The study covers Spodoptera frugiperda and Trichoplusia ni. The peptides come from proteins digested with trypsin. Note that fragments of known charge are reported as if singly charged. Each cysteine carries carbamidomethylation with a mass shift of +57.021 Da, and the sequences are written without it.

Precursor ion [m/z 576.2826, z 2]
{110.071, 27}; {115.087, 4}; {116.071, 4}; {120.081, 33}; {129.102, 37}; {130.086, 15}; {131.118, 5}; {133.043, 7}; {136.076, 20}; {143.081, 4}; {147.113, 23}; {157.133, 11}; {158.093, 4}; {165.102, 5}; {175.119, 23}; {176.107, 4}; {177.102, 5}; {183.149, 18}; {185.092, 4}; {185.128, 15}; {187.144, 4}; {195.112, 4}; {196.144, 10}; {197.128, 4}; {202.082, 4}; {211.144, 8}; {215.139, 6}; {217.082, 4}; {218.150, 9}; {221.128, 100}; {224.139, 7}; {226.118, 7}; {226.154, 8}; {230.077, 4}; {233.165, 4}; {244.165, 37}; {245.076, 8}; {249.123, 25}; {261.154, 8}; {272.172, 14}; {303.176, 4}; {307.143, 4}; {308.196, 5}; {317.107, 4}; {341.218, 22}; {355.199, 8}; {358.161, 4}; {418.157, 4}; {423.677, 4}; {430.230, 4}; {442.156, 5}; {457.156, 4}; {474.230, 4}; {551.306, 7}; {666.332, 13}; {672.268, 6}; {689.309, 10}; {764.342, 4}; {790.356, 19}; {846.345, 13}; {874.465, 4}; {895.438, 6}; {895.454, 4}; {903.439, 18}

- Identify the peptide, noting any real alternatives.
  1. TFLTSNDEPK [99%]

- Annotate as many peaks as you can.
  m/z 120.08: F immonium
m/z 129.10: y1-H2O
m/z 130.09: y1-NH3
m/z 147.11: y1
m/z 221.13: a2
m/z 226.15: y2-H2O
m/z 244.17: y2
m/z 249.12: b2
m/z 317.11: int(SND)
m/z 355.20: y3-H2O
m/z 418.16: int(TSND)
m/z 689.31: y6
m/z 790.36: y7
m/z 903.44: y8